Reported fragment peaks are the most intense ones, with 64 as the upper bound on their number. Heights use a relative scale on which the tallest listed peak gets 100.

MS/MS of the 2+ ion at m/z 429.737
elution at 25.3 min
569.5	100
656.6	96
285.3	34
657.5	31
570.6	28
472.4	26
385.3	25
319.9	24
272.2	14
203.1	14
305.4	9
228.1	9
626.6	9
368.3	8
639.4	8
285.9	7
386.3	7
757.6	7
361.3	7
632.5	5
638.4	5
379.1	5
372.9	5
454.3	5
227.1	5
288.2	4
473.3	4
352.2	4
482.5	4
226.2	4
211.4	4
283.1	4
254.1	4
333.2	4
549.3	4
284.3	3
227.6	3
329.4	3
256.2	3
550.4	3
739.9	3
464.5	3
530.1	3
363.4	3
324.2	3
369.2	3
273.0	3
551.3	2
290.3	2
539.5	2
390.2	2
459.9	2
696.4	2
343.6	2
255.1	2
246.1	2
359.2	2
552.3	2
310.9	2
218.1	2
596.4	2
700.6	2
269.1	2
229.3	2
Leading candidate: TTSPSPLR
Confidence: confident
Formula: C36H63N11O13
Calculated mass: 857.4607 Da
Neutral mass: 857.459 Da
Residues whose order the peaks leave open: L7-R8
Peak labels:
569.5	100 (y5+)
656.6	96 (y6+)
285.3	34 (y5++)
657.5	31 (y6+ iso1)
570.6	28 (y5+ iso1)
472.4	26 (y4+)
385.3	25 (y3+)
319.9	24 (y6-H2O++)
272.2	14 (b3-H2O+)
203.1	14 (b2+)
305.4	9 (?)
228.1	9 (?)
626.6	9 (?)
368.3	8 (y3-NH3+)
639.4	8 (?)
285.9	7 (?)
386.3	7 (y3+ iso1)
757.6	7 (y7+)
361.3	7 (?)
632.5	5 (?)
638.4	5 (?)
379.1	5 (?)
372.9	5 (?)
454.3	5 (?)
227.1	5 (?)
288.2	4 (y2+)
473.3	4 (y4+ iso1)
352.2	4 (?)
482.5	4 (?)
226.2	4 (?)
211.4	4 (?)
283.1	4 (?)
254.1	4 (?)
333.2	4 (?)
549.3	4 (?)
284.3	3 (?)
227.6	3 (?)
329.4	3 (?)
256.2	3 (?)
550.4	3 (?)
739.9	3 (?)
464.5	3 (?)
530.1	3 (?)
363.4	3 (?)
324.2	3 (?)
369.2	3 (?)
273.0	3 (?)
551.3	2 (?)
290.3	2 (b3+)
539.5	2 (?)
390.2	2 (?)
459.9	2 (?)
696.4	2 (?)
343.6	2 (?)
255.1	2 (?)
246.1	2 (?)
359.2	2 (?)
552.3	2 (?)
310.9	2 (?)
218.1	2 (?)
596.4	2 (?)
700.6	2 (?)
269.1	2 (?)
229.3	2 (?)

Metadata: The analysed material came from Arabidopsis thaliana. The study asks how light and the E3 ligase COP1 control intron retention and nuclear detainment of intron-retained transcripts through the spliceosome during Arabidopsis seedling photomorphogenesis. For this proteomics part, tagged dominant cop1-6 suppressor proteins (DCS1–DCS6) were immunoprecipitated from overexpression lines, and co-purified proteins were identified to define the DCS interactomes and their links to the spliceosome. Recorded for this sample: genotype: DCS4 overexpression (Flag tag); treatment: immunoprecipitation bait DCS4 (Flag tag). Protein digestion was performed with trypsin. Instrument and fragmentation method: Orbitrap Fusion, HCD. Fragment tolerance: 0.5 m/z.